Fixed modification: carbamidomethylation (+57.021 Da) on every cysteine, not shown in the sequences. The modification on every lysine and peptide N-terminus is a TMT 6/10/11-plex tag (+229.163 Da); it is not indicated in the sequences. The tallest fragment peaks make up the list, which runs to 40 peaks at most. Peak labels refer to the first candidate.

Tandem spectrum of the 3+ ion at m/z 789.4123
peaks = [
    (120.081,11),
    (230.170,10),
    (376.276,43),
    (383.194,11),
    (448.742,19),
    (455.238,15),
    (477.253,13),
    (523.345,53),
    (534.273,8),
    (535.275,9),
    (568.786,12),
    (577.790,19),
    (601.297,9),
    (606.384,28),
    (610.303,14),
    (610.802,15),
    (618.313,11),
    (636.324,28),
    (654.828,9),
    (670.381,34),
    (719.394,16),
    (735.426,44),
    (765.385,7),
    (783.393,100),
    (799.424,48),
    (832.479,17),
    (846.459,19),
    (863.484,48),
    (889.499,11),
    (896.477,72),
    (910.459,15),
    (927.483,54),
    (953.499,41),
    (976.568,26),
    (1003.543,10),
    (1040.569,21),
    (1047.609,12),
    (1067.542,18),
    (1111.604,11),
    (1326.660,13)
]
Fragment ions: {"b_5": 783.393, "b_6": 896.477, "y_5": 927.483, "y_2": 523.345, "y_4": 799.424, "y_5-CH4SO": 863.484, "y_4-CH4SO": 735.426, "y_1": 376.276, "b_7": 953.499, "y_3": 670.381, "y_3-CH4SO": 606.384, "b_4": 636.324, "y_6-CH4SO": 976.568, "y_6": 1040.569, "b_8": 1067.542, "b_6-CH4SO": 832.479, "b_5-CH4SO": 719.394, "y_5-NH3": 910.459, "y_5-H2O^2": 455.238, "b_11": 1326.660, "y_7-CH4SO": 1047.609, "immonium F": 120.081, "b_7-CH4SO": 889.499, "b_4-H2O": 618.313, "y_7": 1111.604, "tag ion": 230.170, "b_8-CH4SO": 1003.543, "b_3": 535.275, "b_5-H2O": 765.385}
Top hit: M[Oxidation]SATFIGNSTAIQEM[Oxidation]FK
Reliability: 0.99
PTMs: oxidation on M1 and oxidation on M15; Precursor mass error: +3.7 ppm; Matched intensity: 85%; Bond coverage: 13 of 16; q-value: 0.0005; From protein: Tubulin beta-1/beta-2 chain (TUBB1, P04690); Protein's organism: Chlamydomonas reinhardtii; Precursor neutral mass: 2365.215 Da

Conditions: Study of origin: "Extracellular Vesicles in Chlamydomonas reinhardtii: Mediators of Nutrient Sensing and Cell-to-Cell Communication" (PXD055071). Origin (species): Chlamydomonas reinhardtii. Recorded for this sample: material: extracellular vesicles from culture medium. The enzyme used for digestion was trypsin. Fragmentation by HCD; spectra measured on Orbitrap Fusion.